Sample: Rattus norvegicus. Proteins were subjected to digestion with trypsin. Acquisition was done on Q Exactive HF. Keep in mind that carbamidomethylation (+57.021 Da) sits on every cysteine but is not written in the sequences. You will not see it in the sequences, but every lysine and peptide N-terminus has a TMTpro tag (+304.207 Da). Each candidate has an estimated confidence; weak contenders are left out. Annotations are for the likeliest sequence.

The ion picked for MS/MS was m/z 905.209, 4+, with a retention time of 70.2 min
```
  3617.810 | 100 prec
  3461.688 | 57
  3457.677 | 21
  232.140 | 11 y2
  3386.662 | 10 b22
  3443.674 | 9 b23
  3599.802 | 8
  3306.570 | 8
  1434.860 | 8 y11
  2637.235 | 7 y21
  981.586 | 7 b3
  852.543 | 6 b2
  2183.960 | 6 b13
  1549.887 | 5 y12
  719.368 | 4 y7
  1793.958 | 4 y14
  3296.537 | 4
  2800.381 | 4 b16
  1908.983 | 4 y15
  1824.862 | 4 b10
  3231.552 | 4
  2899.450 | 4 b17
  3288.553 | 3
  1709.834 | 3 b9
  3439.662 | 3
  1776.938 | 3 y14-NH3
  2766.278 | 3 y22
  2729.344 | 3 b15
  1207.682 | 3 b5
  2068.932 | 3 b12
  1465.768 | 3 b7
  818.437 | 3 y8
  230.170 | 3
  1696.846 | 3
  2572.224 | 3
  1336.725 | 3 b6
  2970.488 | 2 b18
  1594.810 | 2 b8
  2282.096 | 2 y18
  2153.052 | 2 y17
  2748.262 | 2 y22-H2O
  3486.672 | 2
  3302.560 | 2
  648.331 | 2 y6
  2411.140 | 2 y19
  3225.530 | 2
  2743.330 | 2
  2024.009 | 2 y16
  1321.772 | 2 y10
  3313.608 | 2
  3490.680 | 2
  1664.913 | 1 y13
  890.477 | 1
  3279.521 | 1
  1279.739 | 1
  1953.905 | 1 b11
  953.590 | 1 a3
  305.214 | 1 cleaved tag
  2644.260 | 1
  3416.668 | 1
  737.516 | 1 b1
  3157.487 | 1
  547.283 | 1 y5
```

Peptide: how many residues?
It contains 24 residues.

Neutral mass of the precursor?
3616.807 Da. Working: subtract the proton mass 1.00728 from the m/z, then multiply by 4.

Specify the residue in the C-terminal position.
Arginine, symbol R.

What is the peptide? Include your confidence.
KDEPEEEEDDEDDLKAVATSLDGR
Match confidence: 99%